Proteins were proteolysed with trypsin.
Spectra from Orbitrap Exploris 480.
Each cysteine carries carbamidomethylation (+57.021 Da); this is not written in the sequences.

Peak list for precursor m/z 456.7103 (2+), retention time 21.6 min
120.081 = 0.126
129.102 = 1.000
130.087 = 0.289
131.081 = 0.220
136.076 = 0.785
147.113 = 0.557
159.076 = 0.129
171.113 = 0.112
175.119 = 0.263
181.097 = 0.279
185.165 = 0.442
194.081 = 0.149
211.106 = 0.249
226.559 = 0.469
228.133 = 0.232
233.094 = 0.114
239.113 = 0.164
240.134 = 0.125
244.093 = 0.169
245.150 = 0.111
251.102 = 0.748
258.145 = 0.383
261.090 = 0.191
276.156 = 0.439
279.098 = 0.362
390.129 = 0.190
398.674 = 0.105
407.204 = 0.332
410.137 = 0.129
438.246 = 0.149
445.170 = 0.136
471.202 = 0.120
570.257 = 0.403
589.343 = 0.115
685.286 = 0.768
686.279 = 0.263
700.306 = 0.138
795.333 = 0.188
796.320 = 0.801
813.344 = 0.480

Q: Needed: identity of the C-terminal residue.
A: Lysine, K.

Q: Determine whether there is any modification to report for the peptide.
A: No.

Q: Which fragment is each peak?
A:
147.113 → y1
276.156 → y2
570.257 → y4
685.286 → y5
813.344 → y6
228.133 → b2
129.102 → y1-18
130.087 → y1-17
258.145 → y2-18
795.333 → y6-18
796.320 → y6-17
211.106 → b2-17
233.094 → internal ME-28
244.093 → internal QD
251.102 → internal DY-28
261.090 → internal ME
279.098 → internal DY
410.137 → internal DYM
136.076 → imm Y

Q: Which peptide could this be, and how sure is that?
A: VQDYMEK - 0.99

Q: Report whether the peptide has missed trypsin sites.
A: No, none.

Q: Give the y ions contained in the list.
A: y1, y2, y4, y5 and y6.

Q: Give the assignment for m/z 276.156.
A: The ion observed at m/z 276.156 is y2. It represents the last 2 residues (EK), charge 1+.

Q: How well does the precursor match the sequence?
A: The calculated m/z comes out at 456.7102, for an error of +0.2 ppm.